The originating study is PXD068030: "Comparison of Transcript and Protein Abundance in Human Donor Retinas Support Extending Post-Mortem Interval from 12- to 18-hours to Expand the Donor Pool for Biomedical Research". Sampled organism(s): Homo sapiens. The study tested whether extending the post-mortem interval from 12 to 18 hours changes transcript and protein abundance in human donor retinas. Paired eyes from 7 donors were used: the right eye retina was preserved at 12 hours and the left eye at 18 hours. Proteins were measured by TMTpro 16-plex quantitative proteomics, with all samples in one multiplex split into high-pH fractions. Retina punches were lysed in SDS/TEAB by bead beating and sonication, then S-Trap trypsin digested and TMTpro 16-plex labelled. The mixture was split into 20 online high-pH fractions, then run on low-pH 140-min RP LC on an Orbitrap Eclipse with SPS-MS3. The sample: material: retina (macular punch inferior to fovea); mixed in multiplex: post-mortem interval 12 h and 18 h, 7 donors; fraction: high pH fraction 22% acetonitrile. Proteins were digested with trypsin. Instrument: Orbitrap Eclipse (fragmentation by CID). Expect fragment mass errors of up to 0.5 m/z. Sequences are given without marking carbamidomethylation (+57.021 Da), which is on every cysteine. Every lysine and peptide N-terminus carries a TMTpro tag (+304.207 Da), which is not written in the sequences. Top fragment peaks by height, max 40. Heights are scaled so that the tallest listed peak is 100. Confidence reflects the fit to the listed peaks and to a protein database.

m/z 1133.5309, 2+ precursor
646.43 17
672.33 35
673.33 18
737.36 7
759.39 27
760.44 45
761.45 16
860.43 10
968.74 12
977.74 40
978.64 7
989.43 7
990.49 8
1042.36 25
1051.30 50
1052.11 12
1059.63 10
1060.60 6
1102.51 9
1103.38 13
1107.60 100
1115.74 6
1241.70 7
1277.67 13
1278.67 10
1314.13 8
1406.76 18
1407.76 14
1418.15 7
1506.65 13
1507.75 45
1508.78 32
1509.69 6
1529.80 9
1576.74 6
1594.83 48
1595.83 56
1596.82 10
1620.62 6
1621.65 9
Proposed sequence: DILNPDSSMETSPDFFF (90%)
Modified residues: only the fixed ones | Elemental formula: C96[13C]7H149N19[15N]2O34S | Precursor error: +0.0 ppm | Intensity explained: 58% | Bonds covered: 7 of 16 | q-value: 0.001 | Protein: Gamma-interferon-inducible protein 16 (IFI16, Q16666) | Protein positions: 769-785 | Taxon: Homo sapiens | Precursor neutral mass: 2265.047 Da | Order taken from the database: D1-L3, P5-S7, S8-M9, P13-F17
Assignments:
b3 646.43
y5 672.33
y5 isotope 673.33
y6 759.39
b4 760.44
b4 isotope 761.45
y7 860.43
y8 989.43
b7 1059.63
b7 isotope 1060.60
y9-H2O 1102.51
b9 1277.67
b9 isotope 1278.67
b10 1406.76
b10 isotope 1407.76
y13 1506.65
b11 1507.75
b11 isotope 1508.78
b12-H2O 1576.74
b12 1594.83
b12 isotope 1595.83
y14 1620.62